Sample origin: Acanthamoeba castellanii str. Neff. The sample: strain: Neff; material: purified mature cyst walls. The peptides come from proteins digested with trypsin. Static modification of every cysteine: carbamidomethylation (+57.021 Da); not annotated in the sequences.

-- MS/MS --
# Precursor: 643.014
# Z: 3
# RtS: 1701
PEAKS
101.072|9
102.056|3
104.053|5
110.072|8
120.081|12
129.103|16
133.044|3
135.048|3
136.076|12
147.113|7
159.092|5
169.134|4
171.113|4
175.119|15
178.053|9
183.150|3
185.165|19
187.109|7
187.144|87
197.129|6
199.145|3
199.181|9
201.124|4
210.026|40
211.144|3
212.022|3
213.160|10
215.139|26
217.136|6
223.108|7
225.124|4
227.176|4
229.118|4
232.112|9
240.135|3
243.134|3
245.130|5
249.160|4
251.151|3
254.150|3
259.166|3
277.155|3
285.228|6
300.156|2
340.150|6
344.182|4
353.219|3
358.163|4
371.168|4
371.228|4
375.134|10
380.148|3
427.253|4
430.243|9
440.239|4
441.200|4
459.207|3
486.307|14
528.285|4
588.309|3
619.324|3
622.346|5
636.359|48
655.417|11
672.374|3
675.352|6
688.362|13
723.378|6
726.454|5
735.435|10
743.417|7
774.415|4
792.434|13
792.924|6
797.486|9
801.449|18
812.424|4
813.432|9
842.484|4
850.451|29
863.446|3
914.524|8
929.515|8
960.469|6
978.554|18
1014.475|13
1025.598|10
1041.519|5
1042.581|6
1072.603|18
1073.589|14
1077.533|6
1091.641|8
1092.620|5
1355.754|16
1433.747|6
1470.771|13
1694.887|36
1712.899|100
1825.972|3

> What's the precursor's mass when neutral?
Mass (neutral) 1926.020 Da, computed as (m/z − 1.00728) × 3.

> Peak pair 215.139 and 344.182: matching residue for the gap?
Observed 129.043, residue mass 129.043, matched to glutamate (E).

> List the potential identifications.
TIELDTYLKDVPVQHR [99%]

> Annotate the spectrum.
ion	m/z
imm(Q)	101.072
imm(E)	102.056
imm(H)	110.072
imm(Y)	136.076
y1	175.119
a2	187.144
b2-H2O	197.129
int LD-CO	201.124
b2	215.139
int IE-H2O	225.124
int LD	229.118
int IE	243.134
int YL-CO	249.160
int YL	277.155
int ELD-H2O	340.150
b3	344.182
int ELD	358.163
int DTY	380.148
y3	440.239
int ELDT	459.207
y5-NH3	619.324
y5	636.359
y6	735.435
y13++	792.434
y7	850.451
y8	978.554
y9	1091.641
y11	1355.754
y12	1470.771
y14-H2O	1694.887
y14	1712.899
y15	1825.972

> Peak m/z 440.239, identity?
At m/z 440.239: y3, corresponding to the last 3 residues (QHR), charge 1+.

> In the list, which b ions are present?
b2 and b3.